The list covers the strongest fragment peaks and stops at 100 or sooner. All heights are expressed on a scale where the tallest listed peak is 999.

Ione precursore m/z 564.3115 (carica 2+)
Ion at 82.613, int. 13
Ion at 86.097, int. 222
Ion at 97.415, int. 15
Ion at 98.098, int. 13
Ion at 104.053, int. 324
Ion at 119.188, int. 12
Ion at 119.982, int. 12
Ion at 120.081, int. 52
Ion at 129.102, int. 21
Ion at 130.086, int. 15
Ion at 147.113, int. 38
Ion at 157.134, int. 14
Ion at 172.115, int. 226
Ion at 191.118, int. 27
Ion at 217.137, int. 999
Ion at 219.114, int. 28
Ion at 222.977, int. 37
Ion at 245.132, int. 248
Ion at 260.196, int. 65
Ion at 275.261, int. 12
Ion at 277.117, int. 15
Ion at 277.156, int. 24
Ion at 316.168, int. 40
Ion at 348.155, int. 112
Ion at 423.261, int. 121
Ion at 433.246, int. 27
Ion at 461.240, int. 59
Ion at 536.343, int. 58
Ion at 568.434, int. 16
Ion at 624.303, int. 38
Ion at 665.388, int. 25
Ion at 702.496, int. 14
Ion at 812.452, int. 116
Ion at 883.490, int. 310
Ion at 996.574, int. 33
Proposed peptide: MLAFELYLK
Conf.: firm
Mods: none
Formula: C55H86N10O13S
Precursor mass error: -1.1 ppm
Cleavages seen: 8 of 8
Protein match: Putative CPISPR-associated protein (NVIE_017360, A0A060HKK0)
Fragment ions:
  86.097 immonium L/I
  104.053 immonium M
  120.081 immonium F
  129.102 y1-H2O
  130.086 y1-NH3
  147.113 y1
  191.118 internal AF-CO
  217.137 a2
  219.114 internal AF
  245.132 b2
  260.196 y2
  277.117 internal FE
  277.156 internal LY
  316.168 b3
  348.155 internal AFE
  423.261 y3
  433.246 y7-H2O 2+
  461.240 internal LAFE
  536.343 y4
  665.388 y5
  812.452 y6
  883.490 y7
  996.574 y8

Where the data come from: The sample is from Nitrososphaera viennensis EN76. Experimental condition: strain: EN76; material: cells; treatment: copper limitation (TETA chelator); time: 13 days; extract: TRIzol protein extract. For digestion, trypsin was used. The instrument was Q Exactive Plus. The software merged each recognised isotope cluster into one peak at charge 1.